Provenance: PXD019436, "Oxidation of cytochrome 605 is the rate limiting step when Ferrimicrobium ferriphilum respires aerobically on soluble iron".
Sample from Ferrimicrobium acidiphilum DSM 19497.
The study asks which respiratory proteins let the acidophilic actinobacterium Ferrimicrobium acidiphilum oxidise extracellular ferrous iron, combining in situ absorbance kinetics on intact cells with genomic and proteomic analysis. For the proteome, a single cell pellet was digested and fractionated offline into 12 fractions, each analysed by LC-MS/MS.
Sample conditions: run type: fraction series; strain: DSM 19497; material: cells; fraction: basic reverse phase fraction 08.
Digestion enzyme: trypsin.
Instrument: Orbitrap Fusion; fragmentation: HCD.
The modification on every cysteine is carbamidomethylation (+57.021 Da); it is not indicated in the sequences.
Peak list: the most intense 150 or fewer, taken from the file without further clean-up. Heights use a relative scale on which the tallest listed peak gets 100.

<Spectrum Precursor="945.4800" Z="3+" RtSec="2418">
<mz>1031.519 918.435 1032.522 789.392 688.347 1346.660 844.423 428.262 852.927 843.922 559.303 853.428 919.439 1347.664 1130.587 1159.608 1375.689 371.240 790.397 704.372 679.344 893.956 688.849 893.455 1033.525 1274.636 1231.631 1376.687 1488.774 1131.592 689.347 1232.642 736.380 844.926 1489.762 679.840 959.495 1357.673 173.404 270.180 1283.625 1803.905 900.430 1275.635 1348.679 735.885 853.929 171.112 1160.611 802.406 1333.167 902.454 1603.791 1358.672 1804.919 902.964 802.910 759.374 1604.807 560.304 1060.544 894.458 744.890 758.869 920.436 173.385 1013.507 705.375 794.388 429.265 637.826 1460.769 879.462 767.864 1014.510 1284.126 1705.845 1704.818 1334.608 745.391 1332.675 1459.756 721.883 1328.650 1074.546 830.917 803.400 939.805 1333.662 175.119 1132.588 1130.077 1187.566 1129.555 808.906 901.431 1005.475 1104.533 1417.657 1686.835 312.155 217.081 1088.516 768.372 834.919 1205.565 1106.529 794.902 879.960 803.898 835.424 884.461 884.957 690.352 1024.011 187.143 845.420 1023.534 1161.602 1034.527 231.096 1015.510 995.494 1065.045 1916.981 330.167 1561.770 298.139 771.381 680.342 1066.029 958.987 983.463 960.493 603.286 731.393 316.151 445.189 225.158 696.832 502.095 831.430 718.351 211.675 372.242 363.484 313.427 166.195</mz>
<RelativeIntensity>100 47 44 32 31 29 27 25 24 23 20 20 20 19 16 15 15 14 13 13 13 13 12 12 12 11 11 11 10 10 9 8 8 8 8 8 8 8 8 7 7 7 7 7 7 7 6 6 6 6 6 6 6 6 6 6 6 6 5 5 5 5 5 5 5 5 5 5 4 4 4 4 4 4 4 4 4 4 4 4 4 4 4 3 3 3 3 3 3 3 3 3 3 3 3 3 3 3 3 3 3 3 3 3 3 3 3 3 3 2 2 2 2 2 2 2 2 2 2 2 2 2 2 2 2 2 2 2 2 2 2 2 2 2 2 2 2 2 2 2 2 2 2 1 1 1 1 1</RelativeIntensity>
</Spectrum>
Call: AVVYDRPGTTVDTIDTVIETEMGPVR, 99%
Bonds covered: 19 of 25
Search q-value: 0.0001
Species: Ferrimicrobium acidiphilum
Precursor neutral mass: 2833.418 Da
Labelled peaks: b2+ 171.112 | y1+ 175.119 | DT internal 217.081 | ET internal 231.096 | b3+ 270.180 | TVD-H2O internal 298.139 | DTI-H2O internal 312.155 | TVD internal 316.151 | DTI internal 330.167 | y3+ 371.240 | y3+ M+1 372.242 | y4+ 428.262 | y4+ M+1 429.265 | y5+ 559.303 | y5+ M+1 560.304 | b12++ 637.826 | b13-H2O++ 679.344 | b13-H2O++ M+1 679.840 | b13-H2O++ M+2 680.342 | y6+ 688.347 | y6+ M+1 689.347 | y6+ M+2 690.352 | b6+ 704.372 | b6+ M+1 705.375 | b14-H2O++ 735.885 | b14-NH3++ 736.380 | b14++ 744.890 | b14++ M+1 745.391 | y7-H2O+ 771.381 | y7+ 789.392 | y7+ M+1 790.397 | b15++ 802.406 | b15++ M+1 802.910 | b16-H2O++ 843.922 | b16-NH3++ 844.423 | b16-NH3++ M+1 844.926 | b16-NH3++ M+2 845.420 | b16++ 852.927 | b16++ M+1 853.428 | b16++ M+2 853.929 | b17-H2O++ 893.455 | b17-H2O++ M+1 893.956 | b17-H2O++ M+2 894.458 | y8-H2O+ 900.430 | y8-H2O+ M+1 901.431 | b17++ 902.454 | b17++ M+1 902.964 | y8+ 918.435 | y8+ M+1 919.439 | y8+ M+2 920.436 | precursor-NH3+++ 939.805 | b18++ 958.987 | b9+ 959.495 | b9+ M+1 960.493 | y9-H2O+ 1013.507 | y9-H2O+ M+1 1014.510 | y9-H2O+ M+2 1015.510 | b19++ 1023.534 | y9+ 1031.519 | y9+ M+1 1032.522 | y9+ M+2 1033.525 | y9+ M+3 1034.527 | b10+ 1060.544 | b20-H2O++ 1065.045 | y20++ 1066.029 | b21-H2O++ 1129.555 | y10+ 1130.587 | y10+ M+1 1131.592 | y10+ M+2 1132.588 | b11+ 1159.608 | b11+ M+1 1160.611 | y11+ 1231.631 | y11+ M+1 1232.642 | b12+ 1274.636 | b12+ M+1 1275.635 | y12-H2O+ 1328.650 | y24++ 1332.675 | y24++ M+1 1333.167 | y24++ M+2 1333.662 | y12+ 1346.660 | y12+ M+1 1347.664 | y12+ M+2 1348.679 | b13-H2O+ 1357.673 | b13-H2O+ M+1 1358.672 | b13+ 1375.689 | b13+ M+1 1376.687 | y13+ 1459.756 | a14+ 1460.769 | b14+ 1488.774 | b15+ 1603.791 | b15+ M+1 1604.807 | b16-H2O+ 1686.835 | b16+ 1704.818 | b17+ 1803.905 | b17+ M+1 1804.919 | b18+ 1916.981